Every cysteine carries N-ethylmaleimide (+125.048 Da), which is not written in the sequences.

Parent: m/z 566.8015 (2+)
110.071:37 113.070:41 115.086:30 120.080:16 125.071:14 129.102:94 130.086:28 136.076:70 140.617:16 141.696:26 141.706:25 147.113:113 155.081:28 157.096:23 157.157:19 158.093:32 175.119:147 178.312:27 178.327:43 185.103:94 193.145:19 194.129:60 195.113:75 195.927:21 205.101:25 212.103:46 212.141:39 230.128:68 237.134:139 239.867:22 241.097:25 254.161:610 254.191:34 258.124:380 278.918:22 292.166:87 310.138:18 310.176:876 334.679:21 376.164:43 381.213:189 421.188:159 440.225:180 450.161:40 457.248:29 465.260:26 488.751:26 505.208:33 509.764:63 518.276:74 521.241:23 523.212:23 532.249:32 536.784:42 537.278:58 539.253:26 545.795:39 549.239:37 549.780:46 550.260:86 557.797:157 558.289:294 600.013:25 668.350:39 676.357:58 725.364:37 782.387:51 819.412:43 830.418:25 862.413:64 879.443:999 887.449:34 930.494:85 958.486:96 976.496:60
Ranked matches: {"PRPGGPGGPGGAR": "99%"}
Modifications: none
Formula: C47H77N19O14
Calculated monoisotopic mass: 1131.5897 Da
Error: -1.1 ppm
Backbone bonds with an ion: 9 of 12
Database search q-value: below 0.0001
Precursor neutral mass: 1131.588 Da
Specificity: one end was not made by the enzyme
Order not fixed by the main ion series: P6-G8, P9-G10
Fragment annotation: internal-PG 155.081, y1-NH3 158.093, y1 175.119, internal-PGG 212.103, b2-NH3 237.134, b2 254.161, y8++ 334.679, y11++ 440.225, y5 457.248, b5 465.260, y12-NH3++ 509.764, y12++ 518.276, p-H2O++ 557.797, p-NH3++ 558.289, y8 668.350, b8 676.357, y9 725.364, y10 782.387, b10 830.418, y11-NH3 862.413, y11 879.443, b11 887.449, a12 930.494, b12 958.486

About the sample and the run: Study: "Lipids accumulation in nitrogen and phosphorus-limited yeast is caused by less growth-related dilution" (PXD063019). Species in the dataset: Yarrowia lipolytica and Rhodotorula toruloides. Sample details: strain: IFO0880; material: cells; method: label-free data-dependent acquisition, Orbitrap Fusion Lumos. Cleaved with trypsin. Fragmentation: HCD.